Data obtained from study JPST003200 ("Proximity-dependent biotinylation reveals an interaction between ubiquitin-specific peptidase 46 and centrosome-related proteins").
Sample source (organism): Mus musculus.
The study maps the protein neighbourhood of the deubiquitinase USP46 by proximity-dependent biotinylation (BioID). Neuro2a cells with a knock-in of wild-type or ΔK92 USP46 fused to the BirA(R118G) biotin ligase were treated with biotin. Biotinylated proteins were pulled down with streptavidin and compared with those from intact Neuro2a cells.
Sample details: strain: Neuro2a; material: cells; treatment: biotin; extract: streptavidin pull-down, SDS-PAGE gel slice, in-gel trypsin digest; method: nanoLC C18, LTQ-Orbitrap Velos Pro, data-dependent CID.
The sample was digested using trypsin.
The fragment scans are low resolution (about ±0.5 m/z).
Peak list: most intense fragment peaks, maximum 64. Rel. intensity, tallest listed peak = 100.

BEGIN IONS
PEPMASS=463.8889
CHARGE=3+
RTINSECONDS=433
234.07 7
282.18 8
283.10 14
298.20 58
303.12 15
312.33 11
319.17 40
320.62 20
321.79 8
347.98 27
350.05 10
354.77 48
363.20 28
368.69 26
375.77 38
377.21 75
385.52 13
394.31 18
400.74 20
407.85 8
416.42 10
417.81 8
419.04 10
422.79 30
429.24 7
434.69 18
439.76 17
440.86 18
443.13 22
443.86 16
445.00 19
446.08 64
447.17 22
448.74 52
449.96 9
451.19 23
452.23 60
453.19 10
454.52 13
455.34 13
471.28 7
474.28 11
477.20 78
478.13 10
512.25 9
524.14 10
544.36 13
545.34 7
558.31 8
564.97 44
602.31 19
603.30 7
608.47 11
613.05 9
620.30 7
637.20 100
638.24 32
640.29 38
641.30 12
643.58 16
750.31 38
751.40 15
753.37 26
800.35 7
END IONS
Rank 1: GAHFVQLC[Carbamidomethyl]C[Propionamide]QR (90%)
Modifications: carbamidomethylation on C8 and propionamide on C9
Precursor error: +0.5 ppm
Precursor neutral mass: 1388.645 Da
Explained peaks:
  303.12 y2
  319.17 y4++
  320.62 b6++
  375.77 y5++
  377.21 b7++
  439.76 y6++
  477.20 y3
  478.13 y3 isotope
  512.25 b5
  544.36 b9++
  608.47 b10++
  620.30 y4-NH3
  637.20 y4
  638.24 y4 isotope
  640.29 b6
  641.30 b6 isotope
  750.31 y5
  751.40 y5 isotope
  753.37 b7